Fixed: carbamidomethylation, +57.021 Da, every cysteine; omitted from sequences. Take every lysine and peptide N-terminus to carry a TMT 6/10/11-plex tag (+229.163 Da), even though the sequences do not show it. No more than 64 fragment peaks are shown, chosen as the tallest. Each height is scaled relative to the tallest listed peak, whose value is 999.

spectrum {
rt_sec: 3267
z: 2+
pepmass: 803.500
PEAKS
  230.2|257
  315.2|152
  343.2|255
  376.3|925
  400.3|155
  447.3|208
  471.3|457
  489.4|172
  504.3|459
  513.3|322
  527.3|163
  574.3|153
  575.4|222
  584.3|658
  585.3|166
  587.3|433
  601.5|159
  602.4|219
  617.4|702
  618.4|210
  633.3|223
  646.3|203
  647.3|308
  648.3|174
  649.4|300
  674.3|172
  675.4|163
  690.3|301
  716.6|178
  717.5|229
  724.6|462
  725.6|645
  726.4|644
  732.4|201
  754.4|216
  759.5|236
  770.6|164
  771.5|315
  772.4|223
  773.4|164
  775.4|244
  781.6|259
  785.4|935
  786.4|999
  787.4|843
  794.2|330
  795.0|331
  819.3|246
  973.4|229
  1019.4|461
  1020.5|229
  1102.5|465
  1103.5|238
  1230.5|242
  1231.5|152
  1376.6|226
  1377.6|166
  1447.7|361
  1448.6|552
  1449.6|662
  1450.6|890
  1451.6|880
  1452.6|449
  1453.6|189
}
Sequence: KSLWEQK
Reliability: very strong, 99%
Formula: C66[13C]12H127N14[15N]3O18
Theoretical neutral mass: 1604.9859 Da
Share of listed intensity explained: 24%
Backbone bonds with an ion: 6 of 6
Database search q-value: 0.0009
Protein: Lymphocyte-specific protein 1 (LSP1, P33241)
Taxon: Homo sapiens
Observed mass: 1604.985 Da
Order not fixed by the main ion series: none
Ion assignments:
376.3: y1
1102.5: b5
1019.4: y6
504.3: y2
587.3: b1
794.2: prec-H2O++
819.3: y4
1230.5: b6
1103.5: b5 13C
759.5: a3
973.4: b4
1020.5: y6 13C
633.3: y3
646.3: a2
674.3: b2
770.6: b3-NH3
1231.5: b6 13C

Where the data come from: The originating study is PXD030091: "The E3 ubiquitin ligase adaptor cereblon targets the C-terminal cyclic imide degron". The study covers Homo sapiens and Bos taurus. Experimental condition: strain: MM.1S; material: cells. Proteins were subjected to digestion with trypsin. Spectra from Orbitrap Fusion Lumos, fragmentation method CID. Low-resolution MS/MS; allow 0.5 m/z on fragment masses.